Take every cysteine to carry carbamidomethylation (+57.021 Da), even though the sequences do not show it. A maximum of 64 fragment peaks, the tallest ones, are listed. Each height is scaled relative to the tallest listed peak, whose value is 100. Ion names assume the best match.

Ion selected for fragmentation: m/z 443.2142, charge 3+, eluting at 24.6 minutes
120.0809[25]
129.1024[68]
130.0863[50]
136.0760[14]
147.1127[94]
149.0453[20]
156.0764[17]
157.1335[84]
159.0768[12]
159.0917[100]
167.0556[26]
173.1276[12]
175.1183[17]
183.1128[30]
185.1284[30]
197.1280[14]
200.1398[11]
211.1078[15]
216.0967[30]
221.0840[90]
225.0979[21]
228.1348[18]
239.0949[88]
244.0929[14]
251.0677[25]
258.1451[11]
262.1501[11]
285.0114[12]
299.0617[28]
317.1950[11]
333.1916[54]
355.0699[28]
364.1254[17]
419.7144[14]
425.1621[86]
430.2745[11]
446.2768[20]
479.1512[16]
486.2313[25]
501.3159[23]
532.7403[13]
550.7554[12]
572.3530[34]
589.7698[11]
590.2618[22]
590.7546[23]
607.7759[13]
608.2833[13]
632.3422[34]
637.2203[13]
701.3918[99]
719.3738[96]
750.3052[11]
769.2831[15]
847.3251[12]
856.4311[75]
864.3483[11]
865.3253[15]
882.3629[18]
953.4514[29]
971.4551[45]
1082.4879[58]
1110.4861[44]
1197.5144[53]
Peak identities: 147.1127 -> y1, 333.1916 -> y2, 446.2768 -> y3, 632.3422 -> y5, 719.3738 -> y6, 856.4311 -> y7, 971.4551 -> y8, 486.2313 -> y8^2, 550.7554 -> y9^2, 607.7759 -> y10^2, 228.1348 -> b2, 882.3629 -> b8, 129.1024 -> y1-H2O, 130.0863 -> y1-NH3, 419.7144 -> y7-H2O^2, 953.4514 -> y8-H2O, 1082.4879 -> y9-H2O, 1197.5144 -> y10-NH3, 211.1078 -> b2-NH3, 864.3483 -> b8-H2O, 865.3253 -> b8-NH3, 200.1398 -> a2, 216.0967 -> int. NE-CO, 225.0979 -> int. HS, 244.0929 -> int. NE, 159.0917 -> W immonium, 608.2833 -> y10^2 isotope
Hits:
* LNEN[Deamidated]HSGELWK: 98%
Theoretical neutral mass: 1326.6204 Da
Precursor mass error: +0.3 ppm
Intensity explained: 49%
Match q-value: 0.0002
From protein: Scaffold protein ILK (ILK, Q13418)
Residues: 199-209
Organism: Homo sapiens
Order taken from the database: G7-E8

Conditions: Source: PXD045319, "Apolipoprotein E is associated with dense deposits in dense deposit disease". organism=Homo sapiens. Recorded for this sample: material: laser-microdissected glomeruli (FFPE kidney biopsy). Proteolysis: trypsin.